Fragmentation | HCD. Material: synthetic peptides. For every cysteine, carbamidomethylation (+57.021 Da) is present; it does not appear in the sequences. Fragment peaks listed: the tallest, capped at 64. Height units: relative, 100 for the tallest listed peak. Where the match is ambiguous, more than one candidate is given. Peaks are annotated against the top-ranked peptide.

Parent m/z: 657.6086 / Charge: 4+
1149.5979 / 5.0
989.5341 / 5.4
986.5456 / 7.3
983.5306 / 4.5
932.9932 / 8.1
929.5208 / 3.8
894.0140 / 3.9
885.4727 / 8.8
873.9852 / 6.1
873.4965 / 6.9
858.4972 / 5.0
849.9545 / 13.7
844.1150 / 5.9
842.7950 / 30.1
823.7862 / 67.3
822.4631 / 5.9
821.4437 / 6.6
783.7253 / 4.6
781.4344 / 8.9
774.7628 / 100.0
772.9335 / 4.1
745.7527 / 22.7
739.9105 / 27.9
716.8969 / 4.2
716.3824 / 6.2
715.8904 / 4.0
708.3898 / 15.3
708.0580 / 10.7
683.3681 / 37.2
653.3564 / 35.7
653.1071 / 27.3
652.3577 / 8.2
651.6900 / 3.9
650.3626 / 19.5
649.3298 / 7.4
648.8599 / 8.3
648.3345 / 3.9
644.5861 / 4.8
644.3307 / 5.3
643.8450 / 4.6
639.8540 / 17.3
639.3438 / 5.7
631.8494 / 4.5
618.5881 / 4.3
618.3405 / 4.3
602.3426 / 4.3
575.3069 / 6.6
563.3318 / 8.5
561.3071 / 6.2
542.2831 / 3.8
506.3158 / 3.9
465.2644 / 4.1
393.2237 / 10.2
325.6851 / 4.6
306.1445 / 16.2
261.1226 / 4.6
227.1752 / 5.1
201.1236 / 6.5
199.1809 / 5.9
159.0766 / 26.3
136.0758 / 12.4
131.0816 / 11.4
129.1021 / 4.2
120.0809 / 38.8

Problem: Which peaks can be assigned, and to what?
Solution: imm. F 120.0809; a2+ 131.0816; imm. Y 136.0758; b2+ 159.0766; internal SI 201.1236; b3+ 306.1445; y6++ 325.6851; y3+ 393.2237; b9++ 465.2644; y5+ 563.3318; b11++ 575.3069; b12++ 631.8494; y11++ 639.8540; y6+ 650.3626; precursor-H2O++++ 653.1071; precursor-NH3++++ 653.3564; y12++ 683.3681; y19+++ 708.0580; y19+++ isotope 708.3898; y13++ 739.9105; y20+++ 745.7527; y21+++ 774.7628; y14++ 821.4437; y22+++ 823.7862; y23+++ 842.7950; y15++ 849.9545; y16++ 885.4727; b9+ 929.5208; b17++ 932.9932; y18++ 983.5306; b10+ 986.5456; b18++ 989.5341; b11+ 1149.5979

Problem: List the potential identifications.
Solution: TGFSIRPVAGYLSPRDFLSGLAFR
ID confidence: 99%

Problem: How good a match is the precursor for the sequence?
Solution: That is an error of +1.3 ppm, since the calculated m/z is 657.6078.

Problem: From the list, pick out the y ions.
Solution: y3, y5, y6, y11, y12, y13, y14, y15, y16, y18, y19, y20, y21, y22 and y23.

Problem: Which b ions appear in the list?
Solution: b2, b3, b9, b10, b11, b12, b17 and b18.

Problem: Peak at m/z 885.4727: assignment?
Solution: m/z 885.4727 is labelled y16++, which refers to the last 16 residues (AGYLSPRDFLSGLAFR), charge 2+.